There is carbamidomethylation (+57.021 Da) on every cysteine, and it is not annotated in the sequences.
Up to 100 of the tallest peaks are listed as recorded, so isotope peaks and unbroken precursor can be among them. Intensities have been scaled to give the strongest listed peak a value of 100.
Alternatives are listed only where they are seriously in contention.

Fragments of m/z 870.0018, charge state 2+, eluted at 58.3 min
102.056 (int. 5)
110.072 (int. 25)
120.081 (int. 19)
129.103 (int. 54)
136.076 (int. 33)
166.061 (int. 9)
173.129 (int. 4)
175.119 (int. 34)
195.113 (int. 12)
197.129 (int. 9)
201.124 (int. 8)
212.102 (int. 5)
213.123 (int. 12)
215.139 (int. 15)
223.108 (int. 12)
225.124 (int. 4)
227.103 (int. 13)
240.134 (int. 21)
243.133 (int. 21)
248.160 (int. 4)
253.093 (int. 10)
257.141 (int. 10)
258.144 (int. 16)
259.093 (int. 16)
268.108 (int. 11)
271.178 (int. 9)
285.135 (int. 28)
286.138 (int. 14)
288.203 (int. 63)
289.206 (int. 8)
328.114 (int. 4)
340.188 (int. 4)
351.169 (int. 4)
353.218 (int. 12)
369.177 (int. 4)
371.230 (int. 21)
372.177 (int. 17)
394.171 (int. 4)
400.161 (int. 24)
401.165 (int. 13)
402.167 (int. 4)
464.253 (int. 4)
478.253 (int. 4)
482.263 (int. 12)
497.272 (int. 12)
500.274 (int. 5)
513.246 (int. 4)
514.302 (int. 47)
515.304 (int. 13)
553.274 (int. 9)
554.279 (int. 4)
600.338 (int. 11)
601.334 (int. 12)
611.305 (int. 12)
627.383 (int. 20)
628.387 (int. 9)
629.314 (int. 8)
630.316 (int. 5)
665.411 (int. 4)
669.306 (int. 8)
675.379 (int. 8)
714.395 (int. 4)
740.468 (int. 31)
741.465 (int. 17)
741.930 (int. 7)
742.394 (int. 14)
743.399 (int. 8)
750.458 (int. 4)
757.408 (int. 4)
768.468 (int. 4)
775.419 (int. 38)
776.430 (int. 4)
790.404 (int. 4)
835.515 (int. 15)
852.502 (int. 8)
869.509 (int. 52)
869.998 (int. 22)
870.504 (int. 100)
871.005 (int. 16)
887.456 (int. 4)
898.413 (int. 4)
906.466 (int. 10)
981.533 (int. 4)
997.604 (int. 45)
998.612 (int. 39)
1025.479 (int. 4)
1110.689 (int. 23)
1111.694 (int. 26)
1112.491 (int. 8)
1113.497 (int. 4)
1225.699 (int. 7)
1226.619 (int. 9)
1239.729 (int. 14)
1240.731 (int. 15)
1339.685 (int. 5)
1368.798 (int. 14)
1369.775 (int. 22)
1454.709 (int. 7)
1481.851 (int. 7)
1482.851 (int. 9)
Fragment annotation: imm. E 102.056 | y1 175.119 | b2-H2O 240.134 | b2 258.144 | y2-NH3 271.178 | y2 288.203 | y2+i 289.206 | int. LPE 340.188 | b3-H2O 353.218 | b3 371.230 | int. EIE 372.177 | b4-H2O 482.263 | y4-NH3 497.272 | b4 500.274 | y4 514.302 | y4+i 515.304 | b5-H2O 611.305 | y5 627.383 | y5+i 628.387 | b5 629.314 | b5+i 630.316 | y6 740.468 | y6+i 741.465 | b6 742.394 | b6+i 743.399 | precursor^2 869.998 | b8-H2O 981.533 | y8 997.604 | y8+i 998.612 | y9 1110.689 | y9+i 1111.694 | b10 1225.699 | y10 1239.729 | y10+i 1240.731 | y12 1481.851 | y12+i 1482.851
Best match: KEIEELKELLPEIR
Match confidence: confident, 99%
Modified residues: none; Monoisotopic mass: 1737.9877 Da; Error: +0.8 ppm; Backbone bonds with an ion: 10 of 13; Species: Homo sapiens

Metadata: Taxon: Homo sapiens. Conditions of this sample: strain: HCT116; material: cultured cells; extract: cytoplasmic fraction; treatment: untreated; method: shotgun LC-MS/MS, Q Exactive. The sample was digested using trypsin. Peptides were fragmented with HCD.